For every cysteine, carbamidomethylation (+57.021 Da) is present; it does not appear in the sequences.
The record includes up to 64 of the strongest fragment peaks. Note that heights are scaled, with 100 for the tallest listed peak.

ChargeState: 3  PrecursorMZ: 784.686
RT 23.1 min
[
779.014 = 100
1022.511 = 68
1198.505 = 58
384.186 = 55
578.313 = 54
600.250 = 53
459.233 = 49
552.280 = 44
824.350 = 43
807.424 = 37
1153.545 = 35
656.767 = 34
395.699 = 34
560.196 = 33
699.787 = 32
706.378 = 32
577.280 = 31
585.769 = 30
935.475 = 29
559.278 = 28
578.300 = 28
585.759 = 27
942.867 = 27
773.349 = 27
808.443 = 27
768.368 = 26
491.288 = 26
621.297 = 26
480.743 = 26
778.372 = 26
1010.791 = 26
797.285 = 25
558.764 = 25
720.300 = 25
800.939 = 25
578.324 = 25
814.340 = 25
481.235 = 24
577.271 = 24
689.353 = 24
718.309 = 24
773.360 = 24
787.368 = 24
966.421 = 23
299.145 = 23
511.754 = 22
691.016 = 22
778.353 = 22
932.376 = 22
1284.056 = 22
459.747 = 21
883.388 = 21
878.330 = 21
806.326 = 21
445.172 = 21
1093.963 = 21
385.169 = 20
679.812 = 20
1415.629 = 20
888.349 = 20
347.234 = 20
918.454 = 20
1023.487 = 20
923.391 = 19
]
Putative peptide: APNTPASGAN(+0.98)GDGSMSQTQSGSTVK picked at isotope +1, 0.85 / other, 0.15
PTMs: deamidation on N10
Molecular formula: C92H151N29O41S
Explained intensity: 37%
Measured neutral mass: 2351.036 Da (M+1 peak)
Residues the ladder does not order: A1-T4, S7-S14, G21-S22, T23-K25
Annotation:
[
779.014 = 100 "unassigned"
1022.511 = 68 "y10"
1198.505 = 58 "b14"
384.186 = 55 "b4"
578.313 = 54 "y6"
600.250 = 53 "unassigned"
459.233 = 49 "y9-H2O^2+"
552.280 = 44 "b6"
824.350 = 43 "unassigned"
807.424 = 37 "y8"
1153.545 = 35 "y11"
656.767 = 34 "unassigned"
395.699 = 34 "y8-NH3^2+"
560.196 = 33 "unassigned"
699.787 = 32 "unassigned"
706.378 = 32 "y7"
577.280 = 31 "y11^2+"
585.769 = 30 "unassigned"
935.475 = 29 "y9"
559.278 = 28 "unassigned"
578.300 = 28 "unassigned"
585.759 = 27 "unassigned"
942.867 = 27 "unassigned"
773.349 = 27 "unassigned"
808.443 = 27 "unassigned"
768.368 = 26 "unassigned"
491.288 = 26 "y5"
621.297 = 26 "b7-H2O"
480.743 = 26 "unassigned"
778.372 = 26 "unassigned"
1010.791 = 26 "unassigned"
797.285 = 25 "unassigned"
558.764 = 25 "unassigned"
720.300 = 25 "unassigned"
800.939 = 25 "unassigned"
578.324 = 25 "unassigned"
814.340 = 25 "unassigned"
481.235 = 24 "b5"
577.271 = 24 "unassigned"
689.353 = 24 "y7-NH3"
718.309 = 24 "unassigned"
773.360 = 24 "unassigned"
787.368 = 24 "unassigned"
966.421 = 23 "unassigned"
299.145 = 23 "unassigned"
511.754 = 22 "y10^2+"
691.016 = 22 "unassigned"
778.353 = 22 "p-H2O^3+"
932.376 = 22 "unassigned"
1284.056 = 22 "unassigned"
459.747 = 21 "unassigned"
883.388 = 21 "unassigned"
878.330 = 21 "unassigned"
806.326 = 21 "unassigned"
445.172 = 21 "unassigned"
1093.963 = 21 "unassigned"
385.169 = 20 "unassigned"
679.812 = 20 "unassigned"
1415.629 = 20 "unassigned"
888.349 = 20 "unassigned"
347.234 = 20 "y3"
918.454 = 20 "y9-NH3"
1023.487 = 20 "unassigned"
923.391 = 19 "unassigned"
]

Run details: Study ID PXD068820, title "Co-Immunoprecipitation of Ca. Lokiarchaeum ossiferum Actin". The material is from Candidatus Lokiarchaeum ossiferum. The sample: material: formaldehyde-crosslinked cell lysate; treatment: anti-Lokiactin antibody pull-down; extract: immunoprecipitation, on-bead digest. The sample was digested using trypsin. Acquisition instrument: timsTOF HT.